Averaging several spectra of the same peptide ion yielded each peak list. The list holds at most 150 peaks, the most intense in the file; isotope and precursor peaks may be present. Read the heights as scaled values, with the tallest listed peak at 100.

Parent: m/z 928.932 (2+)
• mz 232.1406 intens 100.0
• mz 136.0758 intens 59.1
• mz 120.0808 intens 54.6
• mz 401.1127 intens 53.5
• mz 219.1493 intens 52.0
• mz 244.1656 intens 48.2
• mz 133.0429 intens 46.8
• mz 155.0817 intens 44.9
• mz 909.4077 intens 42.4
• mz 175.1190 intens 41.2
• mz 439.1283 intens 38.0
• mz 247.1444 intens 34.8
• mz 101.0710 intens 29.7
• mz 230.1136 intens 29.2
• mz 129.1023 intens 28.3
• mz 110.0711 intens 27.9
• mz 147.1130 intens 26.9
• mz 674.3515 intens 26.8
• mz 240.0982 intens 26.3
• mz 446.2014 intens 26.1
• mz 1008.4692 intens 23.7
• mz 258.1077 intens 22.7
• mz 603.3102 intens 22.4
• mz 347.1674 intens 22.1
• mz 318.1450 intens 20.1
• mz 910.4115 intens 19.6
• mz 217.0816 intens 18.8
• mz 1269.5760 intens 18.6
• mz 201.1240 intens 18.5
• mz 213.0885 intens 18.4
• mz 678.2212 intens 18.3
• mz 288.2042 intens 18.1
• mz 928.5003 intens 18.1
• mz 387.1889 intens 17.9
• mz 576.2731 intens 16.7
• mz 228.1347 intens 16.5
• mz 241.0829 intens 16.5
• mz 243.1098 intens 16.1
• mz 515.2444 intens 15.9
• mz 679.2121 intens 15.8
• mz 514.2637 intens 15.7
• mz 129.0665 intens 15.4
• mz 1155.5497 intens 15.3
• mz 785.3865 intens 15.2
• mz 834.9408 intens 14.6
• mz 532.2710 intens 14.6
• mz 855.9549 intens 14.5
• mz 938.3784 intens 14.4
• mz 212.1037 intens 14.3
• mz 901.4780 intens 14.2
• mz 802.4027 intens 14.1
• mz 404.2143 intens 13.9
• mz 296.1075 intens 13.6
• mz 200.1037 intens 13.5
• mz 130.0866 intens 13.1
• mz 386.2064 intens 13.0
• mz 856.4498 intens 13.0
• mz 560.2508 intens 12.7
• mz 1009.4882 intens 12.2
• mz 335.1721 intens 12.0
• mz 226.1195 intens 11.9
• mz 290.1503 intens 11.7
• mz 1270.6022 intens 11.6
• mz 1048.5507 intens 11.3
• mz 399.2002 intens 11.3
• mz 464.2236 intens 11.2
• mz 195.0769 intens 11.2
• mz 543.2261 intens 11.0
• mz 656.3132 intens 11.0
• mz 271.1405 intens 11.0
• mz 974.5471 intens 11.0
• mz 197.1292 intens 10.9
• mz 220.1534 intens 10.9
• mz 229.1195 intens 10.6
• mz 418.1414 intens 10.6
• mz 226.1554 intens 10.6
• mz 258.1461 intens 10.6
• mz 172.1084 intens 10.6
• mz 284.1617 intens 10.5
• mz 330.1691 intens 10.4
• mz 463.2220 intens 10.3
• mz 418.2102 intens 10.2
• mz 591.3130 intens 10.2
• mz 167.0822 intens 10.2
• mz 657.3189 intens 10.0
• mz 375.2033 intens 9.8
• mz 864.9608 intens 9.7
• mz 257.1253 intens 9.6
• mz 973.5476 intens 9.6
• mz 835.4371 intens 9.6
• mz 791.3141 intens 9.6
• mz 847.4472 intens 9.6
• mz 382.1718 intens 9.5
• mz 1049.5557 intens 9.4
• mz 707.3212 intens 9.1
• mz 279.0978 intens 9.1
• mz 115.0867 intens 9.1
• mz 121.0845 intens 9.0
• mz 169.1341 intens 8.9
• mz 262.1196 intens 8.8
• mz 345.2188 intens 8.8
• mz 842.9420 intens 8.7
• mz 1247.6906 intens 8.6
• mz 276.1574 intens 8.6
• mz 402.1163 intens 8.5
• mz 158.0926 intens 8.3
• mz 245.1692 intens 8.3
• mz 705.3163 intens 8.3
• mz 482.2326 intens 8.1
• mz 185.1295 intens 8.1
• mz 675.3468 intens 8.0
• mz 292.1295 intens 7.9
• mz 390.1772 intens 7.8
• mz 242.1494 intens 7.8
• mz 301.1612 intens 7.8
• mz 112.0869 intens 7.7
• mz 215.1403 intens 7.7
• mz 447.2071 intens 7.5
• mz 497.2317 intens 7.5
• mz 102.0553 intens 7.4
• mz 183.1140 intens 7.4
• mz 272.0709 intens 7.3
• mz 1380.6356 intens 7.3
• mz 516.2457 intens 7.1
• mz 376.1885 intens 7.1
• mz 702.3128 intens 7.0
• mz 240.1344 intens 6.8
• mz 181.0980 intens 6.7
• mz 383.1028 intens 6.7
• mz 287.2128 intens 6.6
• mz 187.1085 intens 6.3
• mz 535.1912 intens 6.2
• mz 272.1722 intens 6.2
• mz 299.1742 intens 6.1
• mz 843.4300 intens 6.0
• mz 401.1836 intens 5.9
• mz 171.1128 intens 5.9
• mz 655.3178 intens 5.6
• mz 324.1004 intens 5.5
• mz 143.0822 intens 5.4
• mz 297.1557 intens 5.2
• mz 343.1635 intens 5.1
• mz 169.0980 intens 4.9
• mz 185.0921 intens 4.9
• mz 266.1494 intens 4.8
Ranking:
* AAPGYQNFVGFETGAN[+0.9840]GR (0.99)
Modified residues: deamidation on N16
Chemical formula: C82H117N23O27
Monoisotopic mass: 1855.8489 Da
Matched intensity: 30%
Source protein: Colicin I receptor (cirA, P17315)
Taxon: Escherichia coli
Peak annotations: imm. Q at 101.0710 | imm. E at 102.0553 | imm. R-NH3 at 112.0869 | a2+ at 115.0867 | imm. F at 120.0808 | imm. F iso1 at 121.0845 | imm. Y at 136.0758 | b2+ at 143.0822 | y1-NH3+ at 158.0926 | y1+ at 175.1190 | int(TGA-H2O) at 212.1037 | int(APG) at 226.1195 | int(TGA) at 230.1136 | y2+ at 232.1406 | b3+ at 240.1344 | b4+ at 297.1557 | int(PGY) at 318.1450 | y3+ at 347.1674 | int(QNF) at 390.1772 | int(NFVG) at 418.2102 | y9-H2O++ at 446.2014 | int(PGYQN) at 560.2508 | y6+ at 576.2731 | y7+ at 705.3163 | int(PGYQNF) at 707.3212 | y9+ at 909.4077 | y9+ iso1 at 910.4115 | y10+ at 1008.4692 | y10+ iso1 at 1009.4882 | y11+ at 1155.5497 | y12+ at 1269.5760

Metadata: The sample analysed here came from Escherichia coli. Ions fragmented via HCD.